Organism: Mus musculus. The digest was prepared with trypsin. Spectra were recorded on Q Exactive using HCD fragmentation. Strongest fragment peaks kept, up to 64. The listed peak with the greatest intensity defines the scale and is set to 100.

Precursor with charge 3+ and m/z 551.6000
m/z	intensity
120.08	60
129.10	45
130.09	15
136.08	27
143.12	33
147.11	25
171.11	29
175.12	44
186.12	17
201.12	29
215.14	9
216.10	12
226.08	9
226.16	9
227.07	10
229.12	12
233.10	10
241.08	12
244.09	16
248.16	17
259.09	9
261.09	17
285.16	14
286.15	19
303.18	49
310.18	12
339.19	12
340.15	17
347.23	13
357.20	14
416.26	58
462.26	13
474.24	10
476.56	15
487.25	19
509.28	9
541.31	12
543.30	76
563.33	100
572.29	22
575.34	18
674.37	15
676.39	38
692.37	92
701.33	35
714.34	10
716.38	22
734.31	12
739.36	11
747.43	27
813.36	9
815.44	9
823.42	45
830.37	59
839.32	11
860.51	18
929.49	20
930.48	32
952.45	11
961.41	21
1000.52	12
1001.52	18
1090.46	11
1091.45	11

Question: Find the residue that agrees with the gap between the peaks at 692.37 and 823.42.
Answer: Observed 131.05, residue mass 131.04, matched to methionine (M).

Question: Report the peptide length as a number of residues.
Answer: It has 13 residues.

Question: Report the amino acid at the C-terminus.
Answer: Arginine (R)

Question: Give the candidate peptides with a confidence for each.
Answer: KPMSQEEMEFIQR (99%)

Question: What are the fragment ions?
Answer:
y4	563.33
y5	692.37
F immonium	120.08
b7	830.37
y3	416.26
y2	303.18
y6	823.42
y1	175.12
b6	701.33
b5	572.29
b8	961.41
y2-NH3	286.15
int. EM	261.09
y5-H2O	674.37
b3	357.20
int. EE-H2O	241.08
b3-H2O	339.19
int. SQ	216.10
y7	952.45
b9	1090.46
int. EM-CO	233.10
b2	226.16
int. EE	259.09

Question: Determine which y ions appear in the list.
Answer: y1, y2, y3, y4, y5, y6 and y7.

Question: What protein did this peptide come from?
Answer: Alpha-ketoglutarate dehydrogenase component 4 (Kgd4, Q9CQX8), residues 86 to 98; number of other genes with the same peptide: 1.

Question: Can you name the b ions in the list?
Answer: b2, b3, b5, b6, b7, b8 and b9.

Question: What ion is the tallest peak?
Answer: m/z 563.33 is due to y4, that is, the last 4 residues (FIQR), charge 1+.